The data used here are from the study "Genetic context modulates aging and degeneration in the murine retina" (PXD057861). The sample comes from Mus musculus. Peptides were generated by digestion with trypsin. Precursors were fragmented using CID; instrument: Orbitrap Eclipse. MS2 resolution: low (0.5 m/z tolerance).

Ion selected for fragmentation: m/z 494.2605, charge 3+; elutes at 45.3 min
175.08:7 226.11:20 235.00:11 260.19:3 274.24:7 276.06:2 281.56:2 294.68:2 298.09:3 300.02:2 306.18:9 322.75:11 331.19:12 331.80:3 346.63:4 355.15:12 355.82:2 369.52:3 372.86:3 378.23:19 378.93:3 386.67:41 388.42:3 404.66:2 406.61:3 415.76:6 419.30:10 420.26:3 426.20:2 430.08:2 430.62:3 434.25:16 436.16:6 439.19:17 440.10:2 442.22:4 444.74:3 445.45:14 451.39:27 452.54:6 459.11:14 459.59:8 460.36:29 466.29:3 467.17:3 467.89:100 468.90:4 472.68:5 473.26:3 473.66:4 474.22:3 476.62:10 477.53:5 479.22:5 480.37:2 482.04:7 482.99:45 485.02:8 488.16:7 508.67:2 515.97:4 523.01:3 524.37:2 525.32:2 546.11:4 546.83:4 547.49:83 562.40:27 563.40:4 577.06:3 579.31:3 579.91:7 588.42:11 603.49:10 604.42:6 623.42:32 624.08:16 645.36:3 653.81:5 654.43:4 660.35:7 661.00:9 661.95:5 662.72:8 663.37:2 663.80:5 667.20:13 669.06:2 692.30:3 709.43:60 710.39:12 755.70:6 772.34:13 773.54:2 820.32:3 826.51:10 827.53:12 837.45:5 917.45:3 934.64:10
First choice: (+304.21)-NQPQFQQMR (99%)
Modified residues: a TMTpro tag on the N-terminus; Matched intensity: 46%; Bond coverage: 6 of 8; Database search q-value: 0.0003; Source protein: UV excision repair protein RAD23 homolog B (Rad23b, P54728); Position in protein: 281-289; Species: Mus musculus; Observed mass: 1479.760 Da
Fragment ions:
y2: 306.18
y5++: 355.15
b4++: 386.67
b1 or y6++: 419.30
y3: 434.25
b5-H2O++: 451.39
b5++: 460.36
y7++: 467.89
b2: 547.49
y4: 562.40
y4 iso1: 563.40
b7++: 588.42
y5: 709.43
y5 iso1: 710.39
y6: 837.45
y7: 934.64